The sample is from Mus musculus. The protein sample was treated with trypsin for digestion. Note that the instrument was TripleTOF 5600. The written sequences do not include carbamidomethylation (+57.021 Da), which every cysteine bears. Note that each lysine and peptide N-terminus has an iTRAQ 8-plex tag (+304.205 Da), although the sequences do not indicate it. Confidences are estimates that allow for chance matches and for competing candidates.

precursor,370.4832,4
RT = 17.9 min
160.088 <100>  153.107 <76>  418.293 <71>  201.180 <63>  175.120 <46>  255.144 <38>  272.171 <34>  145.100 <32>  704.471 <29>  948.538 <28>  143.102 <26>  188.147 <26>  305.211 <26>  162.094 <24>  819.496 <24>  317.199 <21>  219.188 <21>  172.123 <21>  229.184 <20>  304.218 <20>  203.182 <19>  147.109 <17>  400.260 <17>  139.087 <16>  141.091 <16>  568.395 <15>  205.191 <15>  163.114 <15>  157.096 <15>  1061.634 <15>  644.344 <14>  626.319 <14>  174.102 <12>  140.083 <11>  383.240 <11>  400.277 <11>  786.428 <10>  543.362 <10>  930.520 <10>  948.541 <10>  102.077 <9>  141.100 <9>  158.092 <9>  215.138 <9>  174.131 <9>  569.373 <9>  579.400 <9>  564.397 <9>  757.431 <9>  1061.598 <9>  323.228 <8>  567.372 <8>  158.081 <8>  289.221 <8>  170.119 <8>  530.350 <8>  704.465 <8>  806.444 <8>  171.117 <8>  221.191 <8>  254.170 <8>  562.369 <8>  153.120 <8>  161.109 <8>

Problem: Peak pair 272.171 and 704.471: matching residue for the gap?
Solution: Between the peaks lies a gap of 432.300, matching lysine (K) with an iTRAQ 8-plex tag, for which the residue mass is 432.300.

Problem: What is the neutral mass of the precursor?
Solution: Taking the proton mass 1.00728 off the m/z and then multiplying by 4 gives 1477.904 Da.

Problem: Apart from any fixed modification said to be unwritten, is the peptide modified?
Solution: No modifications to list.

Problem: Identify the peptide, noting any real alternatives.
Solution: LIEDKPR - very high, 99%

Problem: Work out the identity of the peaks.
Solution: 158.092: y1-NH3, 175.120: y1, 255.144: y2-NH3, 272.171: y2, 305.211: intact tag, 418.293: b1, 704.471: y3, 757.431: b4-H2O, 819.496: y4, 930.520: y5-H2O, 948.541: y5, 1061.634: y6

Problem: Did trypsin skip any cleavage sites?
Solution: There are none.